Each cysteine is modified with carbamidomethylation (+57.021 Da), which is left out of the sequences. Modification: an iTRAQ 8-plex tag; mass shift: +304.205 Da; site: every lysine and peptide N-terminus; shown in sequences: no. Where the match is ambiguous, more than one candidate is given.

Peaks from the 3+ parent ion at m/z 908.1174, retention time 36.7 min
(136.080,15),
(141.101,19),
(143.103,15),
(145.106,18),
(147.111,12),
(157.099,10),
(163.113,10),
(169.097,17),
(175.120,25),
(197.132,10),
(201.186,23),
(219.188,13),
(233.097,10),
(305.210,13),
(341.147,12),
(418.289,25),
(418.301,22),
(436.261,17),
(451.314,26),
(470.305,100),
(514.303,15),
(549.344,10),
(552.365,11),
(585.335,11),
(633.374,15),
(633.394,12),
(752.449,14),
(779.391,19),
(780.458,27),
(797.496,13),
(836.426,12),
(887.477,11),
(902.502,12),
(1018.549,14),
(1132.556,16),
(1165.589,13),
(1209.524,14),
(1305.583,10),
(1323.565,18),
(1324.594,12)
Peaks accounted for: y4 470.305; y1 175.120; b4 779.391; b10 1323.565; b1 436.261; y10 1132.556; b9 1209.524; whole tag 305.210; y8 902.502; b5 836.426; y5 585.335; b2 549.344; b10-H2O 1305.583
Peptide candidates:
1) MLDDGSGNDNPAVDDFAVDPVVR - 99%
Elemental formula: C108[13C]7H180N31[15N]O42S
Calculated monoisotopic mass: 2721.2859 Da
Error: +16.3 ppm
Cleavages seen: 11 of 22
Precursor neutral mass: 2721.330 Da

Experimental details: In terms of species, the sample is from Arachis hypogaea. Protease for the digest: trypsin. Measurements were performed with TripleTOF 5600 as the instrument.